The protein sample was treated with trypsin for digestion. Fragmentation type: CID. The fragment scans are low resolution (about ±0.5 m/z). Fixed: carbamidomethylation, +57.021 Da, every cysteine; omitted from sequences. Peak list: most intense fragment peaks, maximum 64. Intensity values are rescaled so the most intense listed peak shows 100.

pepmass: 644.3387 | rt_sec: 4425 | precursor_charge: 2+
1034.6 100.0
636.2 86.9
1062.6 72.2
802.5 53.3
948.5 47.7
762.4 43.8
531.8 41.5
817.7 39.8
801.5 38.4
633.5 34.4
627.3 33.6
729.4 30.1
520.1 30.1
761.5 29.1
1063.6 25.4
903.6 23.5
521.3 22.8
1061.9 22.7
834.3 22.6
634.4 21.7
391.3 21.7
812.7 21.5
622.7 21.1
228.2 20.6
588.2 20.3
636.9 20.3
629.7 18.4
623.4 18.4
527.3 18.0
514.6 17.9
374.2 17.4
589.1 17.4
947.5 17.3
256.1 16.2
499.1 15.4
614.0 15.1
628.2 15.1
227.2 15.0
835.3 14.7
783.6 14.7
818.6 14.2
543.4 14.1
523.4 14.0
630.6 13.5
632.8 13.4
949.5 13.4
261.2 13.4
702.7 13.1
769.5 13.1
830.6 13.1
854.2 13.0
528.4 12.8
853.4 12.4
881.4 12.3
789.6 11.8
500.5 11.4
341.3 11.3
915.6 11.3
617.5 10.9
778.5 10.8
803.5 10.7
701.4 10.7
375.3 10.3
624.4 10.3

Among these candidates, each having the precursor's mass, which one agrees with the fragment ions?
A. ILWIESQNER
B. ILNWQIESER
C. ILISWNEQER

B, ILNWQIESER. Looking at matched b and y ions, we get 5 for A, 10 for B and 4 for C.

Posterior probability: 0.99
Interpreted peaks:
227.2	b2
341.3	b3
391.3	y3
520.1	y4
527.3	b4
588.2	y9(2+)
633.5	y5
761.5	y6
947.5	y7